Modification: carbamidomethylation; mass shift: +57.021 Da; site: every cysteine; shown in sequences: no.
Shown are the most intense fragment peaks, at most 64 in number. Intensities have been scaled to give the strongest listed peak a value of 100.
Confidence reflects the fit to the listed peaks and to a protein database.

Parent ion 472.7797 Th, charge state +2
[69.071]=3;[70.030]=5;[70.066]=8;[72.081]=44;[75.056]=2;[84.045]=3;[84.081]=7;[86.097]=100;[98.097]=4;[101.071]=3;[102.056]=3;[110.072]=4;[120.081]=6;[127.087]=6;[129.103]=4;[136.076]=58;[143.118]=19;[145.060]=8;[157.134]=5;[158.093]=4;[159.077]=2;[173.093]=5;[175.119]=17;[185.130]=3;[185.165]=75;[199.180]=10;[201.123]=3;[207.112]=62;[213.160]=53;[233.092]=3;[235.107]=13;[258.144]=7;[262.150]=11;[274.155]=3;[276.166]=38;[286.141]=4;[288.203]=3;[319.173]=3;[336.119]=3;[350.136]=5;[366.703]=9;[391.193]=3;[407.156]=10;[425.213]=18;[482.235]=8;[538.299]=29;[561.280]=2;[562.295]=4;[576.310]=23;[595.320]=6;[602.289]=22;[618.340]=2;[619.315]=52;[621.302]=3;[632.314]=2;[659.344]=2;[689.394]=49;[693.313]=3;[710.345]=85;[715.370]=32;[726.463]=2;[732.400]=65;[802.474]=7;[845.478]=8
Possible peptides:
  VLIGK[+43.0058]DTR (probable, 90%)
Modified residues: carbamylation on K5
Chemical formula: C40H73N13O13
Calculated mass: 943.5451 Da
Share of listed intensity explained: 49%
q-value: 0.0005
Protein: Phosphoglucosamine mutase (glmM, Q9HV50)
Residues: 44-51
Species: Pseudomonas aeruginosa
Order not shown by the fragments: none
Peak assignments: Imm-L/I at 86.097, a2 at 185.165, y6 at 732.400, b2 at 213.160, y5 at 619.315, Imm-V at 72.081, y2 at 276.166, y6-NH3 at 715.370, y5-NH3 at 602.289, y1 at 175.119, y6²⁺ at 366.703, y7 at 845.478, y1-NH3 at 158.093, y4 at 562.295, y3 at 391.193

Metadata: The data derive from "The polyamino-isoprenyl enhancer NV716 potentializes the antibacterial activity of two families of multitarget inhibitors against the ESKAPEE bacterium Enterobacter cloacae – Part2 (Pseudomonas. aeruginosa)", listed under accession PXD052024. Source species: Pseudomonas aeruginosa BWHPSA046. Digested with trypsin. What were the spectra measured on? Q Exactive Plus. Fragment peaks have been charge-reduced to 1+ wherever their charge could be determined.